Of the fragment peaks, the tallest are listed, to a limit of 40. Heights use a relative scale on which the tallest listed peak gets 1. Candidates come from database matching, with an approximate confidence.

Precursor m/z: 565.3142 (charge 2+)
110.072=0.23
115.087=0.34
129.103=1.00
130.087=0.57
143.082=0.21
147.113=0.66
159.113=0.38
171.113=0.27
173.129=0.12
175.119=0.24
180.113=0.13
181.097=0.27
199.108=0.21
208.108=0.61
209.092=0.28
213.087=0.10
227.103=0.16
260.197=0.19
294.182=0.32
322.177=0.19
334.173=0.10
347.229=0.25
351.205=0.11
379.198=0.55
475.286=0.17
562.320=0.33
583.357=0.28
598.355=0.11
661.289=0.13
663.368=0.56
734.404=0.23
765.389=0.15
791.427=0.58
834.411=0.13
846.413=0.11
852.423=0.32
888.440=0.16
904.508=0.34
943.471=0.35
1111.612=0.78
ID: QPLGATSGASLK, probability 99%
Mods: none; Monoisotopic mass: 1128.6139 Da; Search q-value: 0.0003; Protein: Nuclear receptor coactivator 5 (NCOA5, Q9HCD5); Position in protein: 389-400; Measured neutral mass: 1128.614 Da; Order not shown by the fragments: Q1-P2, G8-A9
Peak annotations:
129.103	y1-H2O+
130.087	y1-NH3+
147.113	y1+
171.113	int LG
208.108	b2-H2O+
209.092	b2-NH3+
260.197	y2+
322.177	b3-NH3+
347.229	y3+
379.198	b4-NH3+
475.286	y5+
562.320	y6+
663.368	y7+
734.404	y8+
765.389	b9-H2O+
791.427	y9+
852.423	b10-H2O+
904.508	y10+

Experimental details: The sample was obtained from Homo sapiens. The study maps chromatin-bound STAG1 (SA1) interaction partners in HCT116 cells with and without acute auxin-induced RAD21 (cohesin) degradation. SA1 immunoprecipitations from untreated, auxin-treated, control siRNA and SA1 siRNA cells, plus IgG mock pulldowns, were compared by label-free quantification in three biological replicates. Digested with trypsin. Instrument for these spectra: Q Exactive. Fragments with a clear isotope pattern were recalculated as singly charged ions.